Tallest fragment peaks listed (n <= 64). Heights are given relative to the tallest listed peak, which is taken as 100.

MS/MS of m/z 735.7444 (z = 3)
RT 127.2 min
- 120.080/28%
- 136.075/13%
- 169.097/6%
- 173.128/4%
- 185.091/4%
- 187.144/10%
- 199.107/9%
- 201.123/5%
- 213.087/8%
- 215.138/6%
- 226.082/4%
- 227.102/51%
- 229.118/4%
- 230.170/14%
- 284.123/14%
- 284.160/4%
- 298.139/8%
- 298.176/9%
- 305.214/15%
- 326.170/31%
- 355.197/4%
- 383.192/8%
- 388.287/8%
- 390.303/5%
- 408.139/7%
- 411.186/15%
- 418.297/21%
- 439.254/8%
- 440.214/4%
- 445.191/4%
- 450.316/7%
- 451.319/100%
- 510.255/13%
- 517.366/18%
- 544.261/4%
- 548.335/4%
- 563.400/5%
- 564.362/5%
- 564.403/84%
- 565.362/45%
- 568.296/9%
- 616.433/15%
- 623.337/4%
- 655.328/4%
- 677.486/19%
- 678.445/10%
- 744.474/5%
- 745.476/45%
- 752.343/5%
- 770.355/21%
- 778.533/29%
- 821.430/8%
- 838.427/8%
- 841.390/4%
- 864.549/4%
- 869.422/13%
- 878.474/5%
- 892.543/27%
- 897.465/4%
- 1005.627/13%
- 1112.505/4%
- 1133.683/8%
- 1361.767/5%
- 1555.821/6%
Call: [+42.0106]-AAPEVLESDVSSSITLLK[+304.2071]
ID confidence: 90%
Theoretical neutral mass: 2204.2112 Da
Error: +0.1 ppm
Matched intensity: 40%
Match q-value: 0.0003
Neutral mass: 2204.211 Da
Assignments:
- 120.080/28% <n/a>
- 136.075/13% <n/a>
- 169.097/6% <n/a>
- 173.128/4% <n/a>
- 185.091/4% <b(2)>
- 187.144/10% <n/a>
- 199.107/9% <n/a>
- 201.123/5% <n/a>
- 213.087/8% <n/a>
- 215.138/6% <n/a>
- 226.082/4% <n/a>
- 227.102/51% <n/a>
- 229.118/4% <n/a>
- 230.170/14% <n/a>
- 284.123/14% <n/a>
- 284.160/4% <n/a>
- 298.139/8% <APE internal>
- 298.176/9% <n/a>
- 305.214/15% <whole tag>
- 326.170/31% <PEV internal>
- 355.197/4% <n/a>
- 383.192/8% <a(4)>
- 388.287/8% <n/a>
- 390.303/5% <n/a>
- 408.139/7% <n/a>
- 411.186/15% <b(4)>
- 418.297/21% <n/a>
- 439.254/8% <PEVL internal>
- 440.214/4% <n/a>
- 445.191/4% <LESD internal>
- 450.316/7% <n/a>
- 451.319/100% <y(1)>
- 510.255/13% <b(5)>
- 517.366/18% <n/a>
- 544.261/4% <n/a>
- 548.335/4% <n/a>
- 563.400/5% <n/a>
- 564.362/5% <n/a>
- 564.403/84% <y(2)>
- 565.362/45% <n/a>
- 568.296/9% <PEVLE internal>
- 616.433/15% <n/a>
- 623.337/4% <b(6)>
- 655.328/4% <PEVLES internal>
- 677.486/19% <y(3)>
- 678.445/10% <n/a>
- 744.474/5% <n/a>
- 745.476/45% <n/a>
- 752.343/5% <n/a>
- 770.355/21% <n/a>
- 778.533/29% <y(4)>
- 821.430/8% <n/a>
- 838.427/8% <n/a>
- 841.390/4% <n/a>
- 864.549/4% <n/a>
- 869.422/13% <n/a>
- 878.474/5% <n/a>
- 892.543/27% <n/a>
- 897.465/4% <n/a>
- 1005.627/13% <n/a>
- 1112.505/4% <n/a>
- 1133.683/8% <n/a>
- 1361.767/5% <n/a>
- 1555.821/6% <n/a>

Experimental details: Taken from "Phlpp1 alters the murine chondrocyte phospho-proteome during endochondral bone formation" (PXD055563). The sample was obtained from Mus musculus. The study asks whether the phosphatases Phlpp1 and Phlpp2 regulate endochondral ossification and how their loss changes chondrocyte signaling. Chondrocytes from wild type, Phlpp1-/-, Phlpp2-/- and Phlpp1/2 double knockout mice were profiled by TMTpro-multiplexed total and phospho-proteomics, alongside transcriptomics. Experimental condition: material: chondrocytes; extract: total protein (unenriched); fraction: 09. The protease here was trypsin. Recorded on Orbitrap Fusion Lumos.